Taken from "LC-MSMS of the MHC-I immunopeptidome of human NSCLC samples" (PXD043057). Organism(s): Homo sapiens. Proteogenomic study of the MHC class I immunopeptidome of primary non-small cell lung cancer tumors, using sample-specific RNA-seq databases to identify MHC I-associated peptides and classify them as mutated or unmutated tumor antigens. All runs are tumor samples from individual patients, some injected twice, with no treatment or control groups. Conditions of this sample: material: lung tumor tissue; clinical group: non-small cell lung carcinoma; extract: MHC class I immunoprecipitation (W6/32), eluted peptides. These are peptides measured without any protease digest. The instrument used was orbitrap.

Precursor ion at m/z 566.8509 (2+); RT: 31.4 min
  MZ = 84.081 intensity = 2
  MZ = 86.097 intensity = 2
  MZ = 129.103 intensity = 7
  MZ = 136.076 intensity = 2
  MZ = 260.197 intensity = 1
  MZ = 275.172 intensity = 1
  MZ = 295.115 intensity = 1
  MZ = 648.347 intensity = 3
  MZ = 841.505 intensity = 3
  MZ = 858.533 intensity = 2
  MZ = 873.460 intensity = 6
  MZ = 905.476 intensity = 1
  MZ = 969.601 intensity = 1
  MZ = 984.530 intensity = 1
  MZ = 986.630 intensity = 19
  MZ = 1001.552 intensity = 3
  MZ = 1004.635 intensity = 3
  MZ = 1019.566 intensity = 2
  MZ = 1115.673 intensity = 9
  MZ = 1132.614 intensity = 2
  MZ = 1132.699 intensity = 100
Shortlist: {"RRYIGIVKQ": "strong, 90%"}
Modifications: none | Elemental formula: C51H89N17O12 | Monoisotopic mass: 1131.6877 Da | Error: -0.4 ppm | Bond coverage: 2 of 8 | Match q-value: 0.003 | Protein match: Heterogeneous nuclear ribonucleoprotein F (HNRNPF, P52597) | Species: Homo sapiens | Residues whose order the peaks leave open: R1-V7
Peak identities: K-17 immonium = 84.081 | L/I immonium = 86.097 | Y immonium = 136.076 | y(2) = 275.172 | b(7)-17 = 841.505 | b(7) = 858.533 | b(8)-17 = 969.601 | b(8) = 986.630 | parent = 1132.699